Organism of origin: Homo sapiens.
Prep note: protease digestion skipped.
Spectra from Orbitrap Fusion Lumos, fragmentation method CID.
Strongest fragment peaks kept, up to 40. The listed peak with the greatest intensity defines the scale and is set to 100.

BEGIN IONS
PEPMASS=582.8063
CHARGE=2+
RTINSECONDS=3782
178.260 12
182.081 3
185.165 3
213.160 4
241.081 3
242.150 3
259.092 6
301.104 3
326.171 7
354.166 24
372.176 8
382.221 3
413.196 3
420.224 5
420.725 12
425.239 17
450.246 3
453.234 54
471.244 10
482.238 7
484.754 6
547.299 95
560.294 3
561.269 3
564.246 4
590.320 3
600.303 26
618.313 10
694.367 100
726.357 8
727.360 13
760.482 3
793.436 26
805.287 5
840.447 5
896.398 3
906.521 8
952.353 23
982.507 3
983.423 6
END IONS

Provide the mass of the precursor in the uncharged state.
1163.598 Da = 2 × (m/z − 1.00728).

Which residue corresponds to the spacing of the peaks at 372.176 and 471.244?
The gap amounts to 99.068; the matching residue is valine (V) at residue mass 99.068.

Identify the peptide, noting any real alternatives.
EEIVFPRQF
Conf.: 99%

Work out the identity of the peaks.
{"int(IV-CO)": 185.165, "int(IV)": 213.160, "b2-H2O": 241.081, "b2": 259.092, "b3-H2O": 354.166, "b3": 372.176, "int(PRQ)": 382.221, "y3": 450.246, "b4-H2O": 453.234, "b4": 471.244, "y4": 547.299, "a5": 590.320, "b5-H2O": 600.303, "b5": 618.313, "y5": 694.367, "y6": 793.436, "y7": 906.521, "b8-NH3": 982.507}

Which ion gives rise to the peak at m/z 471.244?
At m/z 471.244 the ion is b4, which denotes the first 4 residues (EEIV), charge 1+.